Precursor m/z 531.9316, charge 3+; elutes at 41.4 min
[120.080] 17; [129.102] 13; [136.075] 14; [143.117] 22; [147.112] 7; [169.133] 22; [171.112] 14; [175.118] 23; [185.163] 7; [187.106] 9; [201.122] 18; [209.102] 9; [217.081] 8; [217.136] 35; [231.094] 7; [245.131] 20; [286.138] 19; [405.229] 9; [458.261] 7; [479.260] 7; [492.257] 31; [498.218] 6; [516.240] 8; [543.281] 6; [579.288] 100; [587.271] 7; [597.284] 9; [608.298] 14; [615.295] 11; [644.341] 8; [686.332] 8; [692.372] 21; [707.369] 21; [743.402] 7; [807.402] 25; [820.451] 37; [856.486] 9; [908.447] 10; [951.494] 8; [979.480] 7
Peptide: VADVTEATDISSMVR (secure)
Modified residues: none
Monoisotopic mass: 1592.7716 Da
Matched intensity: 54%
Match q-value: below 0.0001
Observed mass: 1592.773 Da
Residues whose order the peaks leave open: V1-A2, V4-E6, M13-V14
Peak assignments: a2 (143.117), b2 (171.112), y1 (175.118), int VT (201.122), int TD (217.081), int TE (231.094), b3 (286.138), y3 (405.229), y4 (492.257), y5 (579.288), b6-H2O (597.284), b6 (615.295), b7 (686.332), y6 (692.372), y7 (807.402), y8 (908.447), y9 (979.480)

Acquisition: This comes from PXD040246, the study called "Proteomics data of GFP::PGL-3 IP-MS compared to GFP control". The origin of the sample is Caenorhabditis elegans. Recorded for this sample: material: embryos; treatment: heat stress (26 °C); extract: GFP-Trap immunoprecipitation. Proteolytic enzyme: trypsin. The spectra come from Orbitrap Exploris 480, and fragmentation was by HCD.